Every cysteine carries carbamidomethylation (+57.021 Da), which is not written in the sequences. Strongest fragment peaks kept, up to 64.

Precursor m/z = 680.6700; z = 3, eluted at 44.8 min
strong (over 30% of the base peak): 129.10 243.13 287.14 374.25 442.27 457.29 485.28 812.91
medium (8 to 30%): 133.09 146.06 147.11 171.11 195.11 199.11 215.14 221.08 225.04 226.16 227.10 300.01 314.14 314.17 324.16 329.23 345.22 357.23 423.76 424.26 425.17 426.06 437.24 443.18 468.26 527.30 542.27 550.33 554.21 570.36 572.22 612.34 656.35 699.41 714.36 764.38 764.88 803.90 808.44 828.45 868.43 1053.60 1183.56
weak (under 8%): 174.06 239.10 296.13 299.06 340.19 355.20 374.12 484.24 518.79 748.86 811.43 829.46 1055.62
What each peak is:
129.10 → y(1)-H2O+
146.06 → a(1)+
147.11 → y(1)+
174.06 → b(1)+
287.14 → b(2)+
340.19 → LEP internal
345.22 → y(3)+
355.20 → EPK internal
374.12 → DEE internal
424.26 → y(4)-H2O+
442.27 → y(4)+
443.18 → EPTD internal
484.24 → EEPK internal
518.79 → y(9)-NH3++
527.30 → y(9)++
542.27 → y(14)+++
570.36 → y(5)+
572.22 → PTDEE internal
612.34 → PKEEK internal
656.35 → y(11)++
699.41 → y(6)+
764.38 → y(13)++
764.88 → y(13)++ 13C
803.90 → y(14)-H2O++
811.43 → y(7)-NH3+
812.91 → y(14)++
828.45 → y(7)+
868.43 → y(15)-H2O++
1053.60 → y(9)+
Match: [Acetyl]-MLEPTDEEPKEEKPPTK - very strong
Formula: C88H142N20O33S
Monoisotopic mass: 2038.9769 Da
Mass error: +5.5 ppm
Matched intensity: 49%
Bonds covered: 12 of 16
Protein: X antigen family member 2 (XAGE2, Q96GT9)
Residues: 26-42
Protein's organism: Homo sapiens

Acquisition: Taxonomy: Homo sapiens. Which fragmentation method? HCD.